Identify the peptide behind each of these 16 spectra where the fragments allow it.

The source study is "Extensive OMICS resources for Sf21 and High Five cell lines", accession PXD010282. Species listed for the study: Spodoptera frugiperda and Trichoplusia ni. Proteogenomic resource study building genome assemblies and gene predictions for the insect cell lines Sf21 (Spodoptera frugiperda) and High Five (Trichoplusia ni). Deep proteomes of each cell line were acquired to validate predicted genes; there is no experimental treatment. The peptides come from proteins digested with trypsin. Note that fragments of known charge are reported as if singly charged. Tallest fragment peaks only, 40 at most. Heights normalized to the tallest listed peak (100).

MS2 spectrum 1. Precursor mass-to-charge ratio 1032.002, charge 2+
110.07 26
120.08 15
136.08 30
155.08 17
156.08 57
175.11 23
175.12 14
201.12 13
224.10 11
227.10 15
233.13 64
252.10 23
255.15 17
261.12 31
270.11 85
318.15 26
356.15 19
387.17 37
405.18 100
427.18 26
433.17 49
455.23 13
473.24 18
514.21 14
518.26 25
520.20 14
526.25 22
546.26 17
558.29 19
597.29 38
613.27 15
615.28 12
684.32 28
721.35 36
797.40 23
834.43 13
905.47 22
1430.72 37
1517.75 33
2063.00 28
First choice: DGPYISPEEAVAIYTTTVH
Match confidence: 0.99
Residues whose order the peaks leave open: D1-P3, P7-V11
Ions assigned:
110.07 26 immonium H
120.08 15 ?
136.08 30 immonium Y
155.08 17 int(GP)
156.08 57 y1
175.11 23 ?
175.12 14 ?
201.12 13 int(IS)
224.10 11 ?
227.10 15 int(PE)
233.13 64 int(PY-CO)
252.10 23 b3-H2O
255.15 17 y2
261.12 31 int(PY)
270.11 85 b3
318.15 26 int(GPY)
356.15 19 int(PEE)
387.17 37 ?
405.18 100 a4
427.18 26 int(PEEA)
433.17 49 b4
455.23 13 ?
473.24 18 ?
514.21 14 ?
518.26 25 a5
520.20 14 ?
526.25 22 int(PEEAV)
546.26 17 b5
558.29 19 y5
597.29 38 int(PEEAVA)
613.27 15 ?
615.28 12 b6-H2O
684.32 28 ?
721.35 36 y6
797.40 23 ?
834.43 13 y7
905.47 22 y8
1430.72 37 y13
1517.75 33 y14
2063.00 28 precursor

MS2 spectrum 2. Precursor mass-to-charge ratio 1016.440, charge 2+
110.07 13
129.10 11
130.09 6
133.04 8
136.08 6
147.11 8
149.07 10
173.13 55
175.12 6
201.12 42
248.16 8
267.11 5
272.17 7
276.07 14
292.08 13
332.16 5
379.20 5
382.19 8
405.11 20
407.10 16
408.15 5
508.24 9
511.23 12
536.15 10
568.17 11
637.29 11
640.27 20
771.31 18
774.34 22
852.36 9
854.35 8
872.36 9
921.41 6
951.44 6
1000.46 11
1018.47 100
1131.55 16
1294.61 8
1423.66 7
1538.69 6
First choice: TVMC(cam)DEYIPFHEEMTK at M+2
Match confidence: 0.99
Source protein: SFRICE_001989 (SFRICE_001989, A0A2H1V1X4) | Taxon: Spodoptera frugiperda | Residues whose order the peaks leave open: T1-V2
Ions assigned:
110.07 13 immonium H
129.10 11 y1-H2O
130.09 6 y1-NH3
133.04 8 immonium C(cam)
136.08 6 immonium Y
147.11 8 y1
149.07 10 ?
173.13 55 a2
175.12 6 ?
201.12 42 b2
248.16 8 y2
267.11 5 int(HE)
272.17 7 ?
276.07 14 int(C(cam)D)
292.08 13 int(MC(cam))
332.16 5 b3
379.20 5 y3
382.19 8 int(PFH)
405.11 20 int(C(cam)DE)
407.10 16 int(MC(cam)D)
408.15 5 ?
508.24 9 y4
511.23 12 int(PFHE)
536.15 10 int(MC(cam)DE)
568.17 11 int(C(cam)DEY)
637.29 11 y5
640.27 20 int(PFHEE)
771.31 18 int(PFHEEM)
774.34 22 y6
852.36 9 ?
854.35 8 ?
872.36 9 ?
921.41 6 y7
951.44 6 ?
1000.46 11 y8-H2O
1018.47 100 y8
1131.55 16 y9
1294.61 8 y10
1423.66 7 y11
1538.69 6 y12

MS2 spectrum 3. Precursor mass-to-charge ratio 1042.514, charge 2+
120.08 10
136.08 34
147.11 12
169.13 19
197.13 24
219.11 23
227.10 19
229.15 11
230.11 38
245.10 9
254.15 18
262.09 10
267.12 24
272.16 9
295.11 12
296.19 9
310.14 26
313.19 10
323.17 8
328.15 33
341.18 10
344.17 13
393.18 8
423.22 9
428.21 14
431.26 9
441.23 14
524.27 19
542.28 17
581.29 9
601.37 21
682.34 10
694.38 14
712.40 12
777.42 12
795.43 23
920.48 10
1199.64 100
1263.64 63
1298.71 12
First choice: YMSSGPVVPM(ox)VW(kyn)EGLNAVK
Match confidence: 0.40
Could also be: other (0.60)
Ions assigned:
120.08 10 ?
136.08 34 immonium Y
147.11 12 y1
169.13 19 ?
197.13 24 ?
219.11 23 ?
227.10 19 ?
229.15 11 y2-NH3
230.11 38 ?
245.10 9 ?
254.15 18 int(GPV)
262.09 10 ?
267.12 24 a2
272.16 9 ?
295.11 12 b2
296.19 9 int(PVV)
310.14 26 ?
313.19 10 ?
323.17 8 ?
328.15 33 ?
341.18 10 int(SGPV)
344.17 13 int(VPM(ox))
393.18 8 ?
423.22 9 ?
428.21 14 ?
431.26 9 y4
441.23 14 ?
524.27 19 ?
542.28 17 ?
581.29 9 ?
601.37 21 y6
682.34 10 ?
694.38 14 ?
712.40 12 y7-H2O
777.42 12 ?
795.43 23 ?
920.48 10 y8
1199.64 100 y11-CH4SO
1263.64 63 y11
1298.71 12 y12-CH4SO

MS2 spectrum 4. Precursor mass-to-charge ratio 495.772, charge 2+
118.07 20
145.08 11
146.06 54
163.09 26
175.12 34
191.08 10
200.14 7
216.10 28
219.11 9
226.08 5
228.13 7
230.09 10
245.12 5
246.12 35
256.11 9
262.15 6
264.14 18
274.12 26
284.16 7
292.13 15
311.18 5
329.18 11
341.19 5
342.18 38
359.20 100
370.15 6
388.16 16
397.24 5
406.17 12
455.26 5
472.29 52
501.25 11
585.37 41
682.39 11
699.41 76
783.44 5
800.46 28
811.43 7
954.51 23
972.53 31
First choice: W(kyn)TNLLPSR
Match confidence: 0.90
Residues whose order the peaks leave open: none
Ions assigned:
118.07 20 ?
145.08 11 ?
146.06 54 ?
163.09 26 a1
175.12 34 y1
191.08 10 ?
200.14 7 ?
216.10 28 int(TN)
219.11 9 ?
226.08 5 ?
228.13 7 y4-NH3 2+
230.09 10 ?
245.12 5 y2-NH3
246.12 35 ?
256.11 9 ?
262.15 6 y2
264.14 18 a2
274.12 26 b2-H2O
284.16 7 ?
292.13 15 b2
311.18 5 ?
329.18 11 int(TNL)
341.19 5 ?
342.18 38 y3-NH3
359.20 100 y3
370.15 6 ?
388.16 16 b3-H2O
397.24 5 ?
406.17 12 b3
455.26 5 y4-NH3
472.29 52 y4
501.25 11 b4-H2O
585.37 41 y5
682.39 11 y6-NH3
699.41 76 y6
783.44 5 y7-NH3
800.46 28 y7
811.43 7 ?
954.51 23 ?
972.53 31 ?

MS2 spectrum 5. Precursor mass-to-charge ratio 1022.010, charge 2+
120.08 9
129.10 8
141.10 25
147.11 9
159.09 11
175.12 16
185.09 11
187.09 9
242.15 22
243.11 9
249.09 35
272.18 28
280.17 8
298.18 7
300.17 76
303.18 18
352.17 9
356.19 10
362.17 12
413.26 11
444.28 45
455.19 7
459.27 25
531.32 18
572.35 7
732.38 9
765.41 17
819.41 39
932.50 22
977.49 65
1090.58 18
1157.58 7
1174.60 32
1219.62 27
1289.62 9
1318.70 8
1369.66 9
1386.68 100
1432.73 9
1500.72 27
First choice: LWLQ(deam)NPDNQISC(cam)IGVGAR at M+1
Match confidence: 0.80
Could also be: LWLQN(deam)PDNQISC(cam)IGVGAR at M+1 (0.05)
Ions assigned (first sequence):
120.08 9 ?
129.10 8 ?
141.10 25 ?
147.11 9 ?
159.09 11 immonium W
175.12 16 y1
185.09 11 ?
187.09 9 ?
242.15 22 int(QI)
243.11 9 int(NQ)
249.09 35 ?
272.18 28 a2
280.17 8 ?
298.18 7 ?
300.17 76 b2
303.18 18 y3
352.17 9 ?
356.19 10 int(NQI)
362.17 12 ?
413.26 11 b3
444.28 45 ?
455.19 7 int(PDNQ)
459.27 25 y5
531.32 18 ?
572.35 7 y6
732.38 9 y7
765.41 17 ?
819.41 39 y8
932.50 22 y9
977.49 65 ?
1090.58 18 ?
1157.58 7 y11-NH3
1174.60 32 y11
1219.62 27 ?
1289.62 9 y12
1318.70 8 ?
1369.66 9 y13-NH3
1386.68 100 y13
1432.73 9 ?
1500.72 27 y14

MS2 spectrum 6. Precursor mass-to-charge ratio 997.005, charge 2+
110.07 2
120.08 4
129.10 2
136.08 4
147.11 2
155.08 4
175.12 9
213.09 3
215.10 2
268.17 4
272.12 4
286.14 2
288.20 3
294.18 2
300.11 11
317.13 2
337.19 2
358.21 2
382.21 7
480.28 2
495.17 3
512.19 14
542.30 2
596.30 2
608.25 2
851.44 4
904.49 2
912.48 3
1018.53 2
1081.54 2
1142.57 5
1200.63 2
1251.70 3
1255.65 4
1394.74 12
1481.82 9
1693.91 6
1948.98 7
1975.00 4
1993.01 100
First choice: C(pyrocam)RPDLLITESTYATTIR
Match confidence: 0.40
Could also be: other (0.60)
Ions assigned:
110.07 2 ?
120.08 4 ?
129.10 2 ?
136.08 4 immonium Y
147.11 2 ?
155.08 4 ?
175.12 9 y1
213.09 3 ?
215.10 2 ?
268.17 4 ?
272.12 4 a2
286.14 2 ?
288.20 3 y2
294.18 2 ?
300.11 11 b2
317.13 2 ?
337.19 2 ?
358.21 2 ?
382.21 7 ?
480.28 2 ?
495.17 3 b4-NH3
512.19 14 b4
542.30 2 ?
596.30 2 ?
608.25 2 b5-NH3
851.44 4 b7
904.49 2 ?
912.48 3 y8
1018.53 2 ?
1081.54 2 b9
1142.57 5 y10
1200.63 2 ?
1251.70 3 ?
1255.65 4 y11
1394.74 12 ?
1481.82 9 y13
1693.91 6 y15
1948.98 7 ?
1975.00 4 ?
1993.01 100 precursor

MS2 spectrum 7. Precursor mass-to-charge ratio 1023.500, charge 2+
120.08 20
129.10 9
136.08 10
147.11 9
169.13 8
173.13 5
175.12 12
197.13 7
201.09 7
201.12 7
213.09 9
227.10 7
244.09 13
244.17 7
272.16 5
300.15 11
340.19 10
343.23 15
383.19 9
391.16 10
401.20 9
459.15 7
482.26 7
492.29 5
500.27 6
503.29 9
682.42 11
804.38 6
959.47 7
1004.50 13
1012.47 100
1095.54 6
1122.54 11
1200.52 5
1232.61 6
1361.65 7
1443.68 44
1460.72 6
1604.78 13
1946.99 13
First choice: EGVGVGSVEEVTVDADLGASR
Match confidence: 0.90
Residues whose order the peaks leave open: E1-V5, G6-S7, E10-V11, T12-V13, D14-D16, L17-S20
Ions assigned:
120.08 20 ?
129.10 9 ?
136.08 10 ?
147.11 9 ?
169.13 8 ?
173.13 5 ?
175.12 12 y1
197.13 7 ?
201.09 7 ?
201.12 7 ?
213.09 9 ?
227.10 7 ?
244.09 13 ?
244.17 7 ?
272.16 5 ?
300.15 11 int(ADL)
340.19 10 ?
343.23 15 ?
383.19 9 ?
391.16 10 ?
401.20 9 ?
459.15 7 ?
482.26 7 ?
492.29 5 ?
500.27 6 ?
503.29 9 y5
682.42 11 ?
804.38 6 y8
959.47 7 ?
1004.50 13 y10
1012.47 100 ?
1095.54 6 ?
1122.54 11 ?
1200.52 5 ?
1232.61 6 y12
1361.65 7 y13
1443.68 44 y14-NH3
1460.72 6 y14
1604.78 13 y16
1946.99 13 ?

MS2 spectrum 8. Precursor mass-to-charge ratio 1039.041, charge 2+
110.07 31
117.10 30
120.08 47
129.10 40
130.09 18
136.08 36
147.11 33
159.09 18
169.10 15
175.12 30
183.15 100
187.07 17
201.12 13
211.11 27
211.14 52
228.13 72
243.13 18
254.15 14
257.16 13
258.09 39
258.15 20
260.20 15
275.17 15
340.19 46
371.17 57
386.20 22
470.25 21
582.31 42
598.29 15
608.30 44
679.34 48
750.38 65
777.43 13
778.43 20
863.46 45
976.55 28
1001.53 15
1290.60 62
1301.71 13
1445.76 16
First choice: VQPIEGSM(ox)ELLLAAGFEQK at M+1
Match confidence: 0.90
Residues whose order the peaks leave open: V1-Q2, P3-L10, G15-E17
Ions assigned:
110.07 31 ?
117.10 30 ?
120.08 47 immonium F
129.10 40 y1-H2O
130.09 18 y1-NH3
136.08 36 ?
147.11 33 y1
159.09 18 ?
169.10 15 ?
175.12 30 ?
183.15 100 ?
187.07 17 ?
201.12 13 ?
211.11 27 b2-NH3
211.14 52 ?
228.13 72 b2
243.13 18 ?
254.15 14 ?
257.16 13 y2-H2O
258.09 39 ?
258.15 20 y2-NH3
260.20 15 ?
275.17 15 y2
340.19 46 int(PIE)
371.17 57 ?
386.20 22 y3-H2O
470.25 21 ?
582.31 42 ?
598.29 15 ?
608.30 44 y5
679.34 48 y6
750.38 65 y7
777.43 13 ?
778.43 20 ?
863.46 45 y8
976.55 28 y9
1001.53 15 ?
1290.60 62 ?
1301.71 13 y12-CH4SO
1445.76 16 y14-CH4SO

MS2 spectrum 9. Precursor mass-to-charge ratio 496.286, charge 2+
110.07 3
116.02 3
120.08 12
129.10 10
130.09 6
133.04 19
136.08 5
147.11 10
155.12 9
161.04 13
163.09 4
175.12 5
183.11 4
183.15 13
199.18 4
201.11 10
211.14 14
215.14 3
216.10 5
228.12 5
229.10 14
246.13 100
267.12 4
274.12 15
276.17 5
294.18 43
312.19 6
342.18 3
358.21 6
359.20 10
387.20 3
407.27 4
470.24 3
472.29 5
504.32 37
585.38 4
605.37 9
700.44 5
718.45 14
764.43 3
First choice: C(cam)ILTPIFK
Match confidence: 0.99
Residues whose order the peaks leave open: C1-I2
Ions assigned:
110.07 3 ?
116.02 3 ?
120.08 12 immonium F
129.10 10 y1-H2O
130.09 6 y1-NH3
133.04 19 a1
136.08 5 ?
147.11 10 y1
155.12 9 ?
161.04 13 ?
163.09 4 ?
175.12 5 ?
183.11 4 ?
183.15 13 int(PI-CO)
199.18 4 ?
201.11 10 ?
211.14 14 int(PI)
215.14 3 int(LT)
216.10 5 ?
228.12 5 ?
229.10 14 ?
246.13 100 a2
267.12 4 ?
274.12 15 b2
276.17 5 y2-H2O
294.18 43 y2
312.19 6 int(LTP)
342.18 3 ?
358.21 6 int(PIF)
359.20 10 ?
387.20 3 b3
407.27 4 y3
470.24 3 ?
472.29 5 ?
504.32 37 y4
585.38 4 ?
605.37 9 y5
700.44 5 y6-H2O
718.45 14 y6
764.43 3 ?

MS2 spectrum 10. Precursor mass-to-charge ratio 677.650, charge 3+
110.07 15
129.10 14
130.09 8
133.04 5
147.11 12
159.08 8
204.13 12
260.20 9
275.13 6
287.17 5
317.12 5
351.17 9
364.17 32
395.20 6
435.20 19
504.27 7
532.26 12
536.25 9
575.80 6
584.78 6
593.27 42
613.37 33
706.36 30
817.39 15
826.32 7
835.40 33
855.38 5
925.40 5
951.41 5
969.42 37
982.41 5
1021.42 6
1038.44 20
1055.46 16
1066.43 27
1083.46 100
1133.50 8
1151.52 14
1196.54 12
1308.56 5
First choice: TGVHH(ox)YSGNNIELGTAC(cam)GK
Match confidence: 0.30
Could also be: other (0.70)
Ions assigned:
110.07 15 immonium H
129.10 14 y1-H2O
130.09 8 y1-NH3
133.04 5 immonium C(cam)
147.11 12 y1
159.08 8 b2
204.13 12 y2
260.20 9 ?
275.13 6 ?
287.17 5 ?
317.12 5 int(H(ox)Y)
351.17 9 ?
364.17 32 y3
395.20 6 b4
435.20 19 y4
504.27 7 ?
532.26 12 ?
536.25 9 y5
575.80 6 ?
584.78 6 ?
593.27 42 y6
613.37 33 ?
706.36 30 y7
817.39 15 y8-H2O
826.32 7 ?
835.40 33 y8
855.38 5 b8
925.40 5 ?
951.41 5 b9-H2O
969.42 37 b9
982.41 5 ?
1021.42 6 ?
1038.44 20 ?
1055.46 16 a10
1066.43 27 b10-NH3
1083.46 100 b10
1133.50 8 ?
1151.52 14 ?
1196.54 12 b11
1308.56 5 b12-NH3

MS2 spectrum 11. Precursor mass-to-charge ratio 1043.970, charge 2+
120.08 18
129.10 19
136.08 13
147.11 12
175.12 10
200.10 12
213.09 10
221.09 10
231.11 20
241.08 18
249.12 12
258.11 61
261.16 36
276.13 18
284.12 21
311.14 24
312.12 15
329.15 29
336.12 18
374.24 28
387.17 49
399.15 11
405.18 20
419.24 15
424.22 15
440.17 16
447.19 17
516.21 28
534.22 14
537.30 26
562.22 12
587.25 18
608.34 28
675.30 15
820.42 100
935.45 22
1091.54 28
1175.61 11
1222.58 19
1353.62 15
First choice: EFQEAQMMGVDPDAYLNK at M+1
Match confidence: 0.98
Residues whose order the peaks leave open: E1-Q3, A5-Q6, G9-V10, P12-D13
Ions assigned:
120.08 18 immonium F
129.10 19 y1-H2O
136.08 13 immonium Y
147.11 12 y1
175.12 10 ?
200.10 12 int(AQ)
213.09 10 int(DP)
221.09 10 ?
231.11 20 ?
241.08 18 ?
249.12 12 a2
258.11 61 int(QE)
261.16 36 y2
276.13 18 int(FQ)
284.12 21 int(PDA)
311.14 24 int(QEA-H2O)
312.12 15 ?
329.15 29 int(QEA)
336.12 18 ?
374.24 28 y3
387.17 49 b3-H2O
399.15 11 int(DPDA)
405.18 20 b3
419.24 15 ?
424.22 15 ?
440.17 16 ?
447.19 17 int(PDAY)
516.21 28 b4-H2O
534.22 14 b4
537.30 26 y4
562.22 12 ?
587.25 18 b5-H2O
608.34 28 y5
675.30 15 ?
820.42 100 y7
935.45 22 y8
1091.54 28 y10
1175.61 11 ?
1222.58 19 y11
1353.62 15 y12

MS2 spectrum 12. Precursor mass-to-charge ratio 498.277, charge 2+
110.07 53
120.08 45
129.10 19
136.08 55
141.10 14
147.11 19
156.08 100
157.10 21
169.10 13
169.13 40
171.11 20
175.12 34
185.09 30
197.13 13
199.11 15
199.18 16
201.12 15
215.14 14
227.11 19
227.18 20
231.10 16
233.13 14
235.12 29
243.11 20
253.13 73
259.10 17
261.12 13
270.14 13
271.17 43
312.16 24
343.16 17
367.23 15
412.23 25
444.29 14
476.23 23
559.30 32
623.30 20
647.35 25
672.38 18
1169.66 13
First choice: unidentified

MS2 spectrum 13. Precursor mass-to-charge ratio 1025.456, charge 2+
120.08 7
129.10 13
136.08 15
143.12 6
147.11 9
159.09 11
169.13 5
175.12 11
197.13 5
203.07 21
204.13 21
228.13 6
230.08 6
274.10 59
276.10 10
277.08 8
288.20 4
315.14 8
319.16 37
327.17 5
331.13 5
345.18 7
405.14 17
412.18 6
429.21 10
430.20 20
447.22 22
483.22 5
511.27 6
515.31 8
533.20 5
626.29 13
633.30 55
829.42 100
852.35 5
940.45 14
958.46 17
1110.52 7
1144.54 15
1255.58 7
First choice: SDAVGAM(ox)EQWEPVWQDGK at M+1
Match confidence: 0.99
Residues whose order the peaks leave open: S1-D2, V4-G5, A6-Q9, P12-V13
Ions assigned:
120.08 7 ?
129.10 13 y1-H2O
136.08 15 ?
143.12 6 ?
147.11 9 y1
159.09 11 immonium W
169.13 5 int(PV-CO)
175.12 11 ?
197.13 5 int(PV)
203.07 21 b2
204.13 21 y2
228.13 6 int(AVG)
230.08 6 ?
274.10 59 b3
276.10 10 int(GAM(ox))
277.08 8 int(M(ox)E)
288.20 4 ?
315.14 8 int(QW)
319.16 37 y3
327.17 5 ?
331.13 5 ?
345.18 7 ?
405.14 17 int(M(ox)EQ)
412.18 6 b5-H2O
429.21 10 y4-H2O
430.20 20 b5
447.22 22 y4
483.22 5 b6-H2O
511.27 6 int(PVWQ)
515.31 8 ?
533.20 5 ?
626.29 13 int(PVWQD)
633.30 55 y5
829.42 100 y7
852.35 5 ?
940.45 14 y8-H2O
958.46 17 y8
1110.52 7 ?
1144.54 15 y9
1255.58 7 y10-NH3

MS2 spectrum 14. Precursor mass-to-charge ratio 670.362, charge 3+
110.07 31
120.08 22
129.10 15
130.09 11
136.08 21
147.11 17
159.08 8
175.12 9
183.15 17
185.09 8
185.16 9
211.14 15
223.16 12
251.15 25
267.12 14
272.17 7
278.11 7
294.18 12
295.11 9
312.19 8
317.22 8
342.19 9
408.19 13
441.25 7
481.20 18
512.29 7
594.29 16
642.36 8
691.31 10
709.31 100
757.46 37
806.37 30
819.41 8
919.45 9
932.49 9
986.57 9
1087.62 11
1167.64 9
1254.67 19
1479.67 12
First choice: HLDDIDPLTGATPLMVAVK at M+3
Match confidence: 0.99
Residues whose order the peaks leave open: H1-L2, G10-T12, P13-V16, A17-V18
Ions assigned:
110.07 31 immonium H
120.08 22 ?
129.10 15 y1-H2O
130.09 11 y1-NH3
136.08 21 ?
147.11 17 y1
159.08 8 int(TG)
175.12 9 ?
183.15 17 int(PL-CO)
185.09 8 ?
185.16 9 ?
211.14 15 int(PL)
223.16 12 a2
251.15 25 b2
267.12 14 ?
272.17 7 ?
278.11 7 ?
294.18 12 int(PLT-H2O)
295.11 9 ?
312.19 8 int(PLT)
317.22 8 y3
342.19 9 int(PLM)
408.19 13 ?
441.25 7 int(PLMV)
481.20 18 b4
512.29 7 int(PLMVA)
594.29 16 b5
642.36 8 ?
691.31 10 b6-H2O
709.31 100 b6
757.46 37 y7
806.37 30 b7
819.41 8 ?
919.45 9 b8
932.49 9 ?
986.57 9 y10
1087.62 11 y11
1167.64 9 ?
1254.67 19 ?
1479.67 12 ?

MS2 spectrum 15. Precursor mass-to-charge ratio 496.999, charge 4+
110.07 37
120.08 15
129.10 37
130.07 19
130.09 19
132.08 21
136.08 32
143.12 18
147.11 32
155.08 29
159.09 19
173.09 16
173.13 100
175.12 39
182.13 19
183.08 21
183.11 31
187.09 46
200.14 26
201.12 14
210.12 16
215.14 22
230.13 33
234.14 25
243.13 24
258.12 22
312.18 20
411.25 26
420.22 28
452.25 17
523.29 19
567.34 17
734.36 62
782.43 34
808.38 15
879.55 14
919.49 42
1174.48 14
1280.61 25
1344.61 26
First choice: QVLEAVDYM(ox)HSQGVVHR at M+1
Match confidence: 0.90
Residues whose order the peaks leave open: Q1-V6, D7-M9, S11-Q12, G13-V14
Ions assigned:
110.07 37 immonium H
120.08 15 ?
129.10 37 ?
130.07 19 ?
130.09 19 ?
132.08 21 ?
136.08 32 immonium Y
143.12 18 ?
147.11 32 ?
155.08 29 ?
159.09 19 ?
173.09 16 ?
173.13 100 ?
175.12 39 y1
182.13 19 ?
183.08 21 ?
183.11 31 ?
187.09 46 ?
200.14 26 a2
201.12 14 ?
210.12 16 b2-H2O
215.14 22 ?
230.13 33 ?
234.14 25 ?
243.13 24 ?
258.12 22 ?
312.18 20 y2
411.25 26 y3
420.22 28 ?
452.25 17 b4-H2O
523.29 19 b5-H2O
567.34 17 y5
734.36 62 ?
782.43 34 y7
808.38 15 ?
879.55 14 ?
919.49 42 y8
1174.48 14 ?
1280.61 25 y11-CH4SO
1344.61 26 y11

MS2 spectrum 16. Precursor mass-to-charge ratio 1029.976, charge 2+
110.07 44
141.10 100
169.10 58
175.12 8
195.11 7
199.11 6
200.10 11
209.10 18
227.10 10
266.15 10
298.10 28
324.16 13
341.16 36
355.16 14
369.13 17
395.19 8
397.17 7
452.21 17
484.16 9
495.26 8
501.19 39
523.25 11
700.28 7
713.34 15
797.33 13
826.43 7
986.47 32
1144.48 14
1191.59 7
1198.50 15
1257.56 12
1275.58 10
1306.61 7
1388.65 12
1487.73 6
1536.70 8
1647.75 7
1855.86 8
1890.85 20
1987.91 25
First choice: APPEQTEDTYTLLVC(cam)HAN
Match confidence: 0.99
Residues whose order the peaks leave open: T6-E7, T9-T11, L13-V14, A17-N18
Ions assigned:
110.07 44 immonium H
141.10 100 a2
169.10 58 b2
175.12 8 ?
195.11 7 int(PP)
199.11 6 int(PE-CO)
200.10 11 ?
209.10 18 int(HA)
227.10 10 int(PE)
266.15 10 b3
298.10 28 int(C(cam)H)
324.16 13 ?
341.16 36 y3
355.16 14 int(PEQ)
369.13 17 int(C(cam)HA)
395.19 8 b4
397.17 7 ?
452.21 17 int(PPEQ)
484.16 9 y4-NH3
495.26 8 a5
501.19 39 y4
523.25 11 b5
700.28 7 int(PEQTED)
713.34 15 y6
797.33 13 ?
826.43 7 y7
986.47 32 ?
1144.48 14 ?
1191.59 7 y10
1198.50 15 ?
1257.56 12 ?
1275.58 10 ?
1306.61 7 y11
1388.65 12 ?
1487.73 6 ?
1536.70 8 y13
1647.75 7 ?
1855.86 8 b16
1890.85 20 y16
1987.91 25 y17